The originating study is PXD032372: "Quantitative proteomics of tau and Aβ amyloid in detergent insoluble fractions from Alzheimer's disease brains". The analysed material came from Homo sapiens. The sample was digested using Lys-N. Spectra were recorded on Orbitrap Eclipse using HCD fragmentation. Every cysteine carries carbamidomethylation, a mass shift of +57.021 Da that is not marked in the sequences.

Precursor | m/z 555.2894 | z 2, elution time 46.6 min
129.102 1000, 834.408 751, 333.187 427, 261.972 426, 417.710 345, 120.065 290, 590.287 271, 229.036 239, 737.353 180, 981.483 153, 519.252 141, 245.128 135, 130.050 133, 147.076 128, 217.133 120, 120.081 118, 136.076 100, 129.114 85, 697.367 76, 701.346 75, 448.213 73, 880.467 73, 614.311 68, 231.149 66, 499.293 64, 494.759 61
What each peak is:
333.187 → y3 +SRA
448.213 → y4 +N[Deamidated]
519.252 → y5 +A
590.287 → y6 +A
737.353 → y7 +F
834.408 → y8 +P
417.710 → y8^2+
981.483 → y9 +F
217.133 → internal FP-CO
245.128 → internal FP
120.081 → F immonium
129.114 → R immonium
Possible peptides:
#1 KFPFAAN[Deamidated]SRA	confident, 99%
Mass error: -2.1 ppm
Bond coverage: 7 of 9
Protein match: Dihydrolipoyl dehydrogenase, mitochondrial (DLD, P09622)
Residues: 420-429
Protein's organism: Homo sapiens
Stretches of unproven order: S8-A10